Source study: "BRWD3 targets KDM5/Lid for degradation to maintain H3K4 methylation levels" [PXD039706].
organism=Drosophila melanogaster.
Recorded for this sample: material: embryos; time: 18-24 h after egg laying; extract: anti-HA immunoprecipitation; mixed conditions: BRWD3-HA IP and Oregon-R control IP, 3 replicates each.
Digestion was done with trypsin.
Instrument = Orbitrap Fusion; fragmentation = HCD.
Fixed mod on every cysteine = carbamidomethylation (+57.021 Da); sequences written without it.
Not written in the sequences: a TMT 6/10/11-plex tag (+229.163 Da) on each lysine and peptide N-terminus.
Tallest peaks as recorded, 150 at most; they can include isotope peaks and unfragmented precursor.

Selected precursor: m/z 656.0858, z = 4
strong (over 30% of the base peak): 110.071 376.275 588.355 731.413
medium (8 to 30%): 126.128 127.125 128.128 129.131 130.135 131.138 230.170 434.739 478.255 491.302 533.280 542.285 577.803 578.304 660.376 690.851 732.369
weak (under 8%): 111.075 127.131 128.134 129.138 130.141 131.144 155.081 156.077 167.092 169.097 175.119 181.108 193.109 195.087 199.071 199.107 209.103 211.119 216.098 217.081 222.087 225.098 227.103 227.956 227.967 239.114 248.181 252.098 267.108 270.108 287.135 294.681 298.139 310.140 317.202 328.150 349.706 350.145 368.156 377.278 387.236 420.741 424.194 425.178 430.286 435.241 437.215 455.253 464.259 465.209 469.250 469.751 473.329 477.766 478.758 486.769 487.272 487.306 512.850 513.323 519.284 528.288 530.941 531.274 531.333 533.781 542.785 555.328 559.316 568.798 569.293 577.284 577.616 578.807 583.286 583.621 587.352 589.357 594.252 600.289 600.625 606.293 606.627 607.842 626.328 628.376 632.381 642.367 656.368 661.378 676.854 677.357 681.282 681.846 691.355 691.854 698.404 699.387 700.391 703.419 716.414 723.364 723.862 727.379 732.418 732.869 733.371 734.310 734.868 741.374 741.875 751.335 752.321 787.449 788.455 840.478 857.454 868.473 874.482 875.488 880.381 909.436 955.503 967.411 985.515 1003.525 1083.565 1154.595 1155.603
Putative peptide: SITEAHSQAPETHESAQPDK
ID confidence: 99%
PTMs: only the fixed ones | Error: +0.2 ppm | Cleavages seen: 19 of 19 | Taxon: Drosophila melanogaster | Neutral mass: 2620.314 Da
Ions assigned: y1 376.275; y2 491.302; y3 588.355; y3 2+ 294.681; y4 716.414; y5 787.449; y6 874.482; y7 1003.525; b1 317.202; b2 430.286; b3 531.333; b4 660.376; b5 731.413; b6 868.473; b6 2+ 434.739; b7 955.503; b7 2+ 478.255; b8 1083.565; b8 2+ 542.285; b9 1154.595; b9 2+ 577.803; b10 2+ 626.328; b11 2+ 690.851; b12 2+ 741.374; b14 3+ 583.286; y4-H2O 698.404; y4-NH3 699.387; y4-H2O 2+ 349.706; y6-NH3 857.454; y7-H2O 985.515; b3-H2O 513.323; b4-H2O 642.367; b7-H2O 2+ 469.250; b8-H2O 2+ 533.280; b9-H2O 2+ 568.798; b9-NH3 2+ 569.293; b11-H2O 2+ 681.846; b12-H2O 2+ 732.369; b15-NH3 2+ 909.436; a4 632.381; a5 703.419; a6 840.478; int AP 169.097; int AH-CO 181.108; int ES-H2O 199.071; int PE-CO 199.107; int AH 209.103; int TH-CO 211.119; int SQ 216.098; int ES 217.081; int HS 225.098; int PE 227.103; int TH 239.114; int HE 267.108; int SQA 287.135; int APE 298.139; int PET-H2O 310.140; int PET 328.150; int ETH-H2O 350.145; int ETH 368.156; int AHSQ 424.194; int EAHS 425.178; int PETH 465.209; int PETHE 594.252; int PETHES 681.282; imm(H) 110.071; cleaved tag 230.170; reporter ion 126.128; reporter ion 127.125; reporter ion 127.131; reporter ion 128.128; reporter ion 128.134; reporter ion 129.131; reporter ion 129.138; reporter ion 130.135; reporter ion 130.141; reporter ion 131.138; reporter ion 131.144; imm(H) M+1 111.075; y1 M+1 377.278; b6 2+ M+1 435.241; b7-H2O 2+ M+1 469.751; b7 2+ M+1 478.758; b8-H2O 2+ M+1 533.781; b8 2+ M+1 542.785; b9 2+ M+1 578.304; b9 2+ M+2 578.807; b14 3+ M+1 583.621; y3 M+1 589.357; b4 M+1 661.378; b11 2+ M+1 691.355; b11 2+ M+2 691.854; y4-NH3 M+1 700.391; b5 M+1 732.418; b12-H2O 2+ M+1 732.869; b12-H2O 2+ M+2 733.371; b12 2+ M+1 741.875; y5 M+1 788.455; y6 M+1 875.488; b9 M+1 1155.603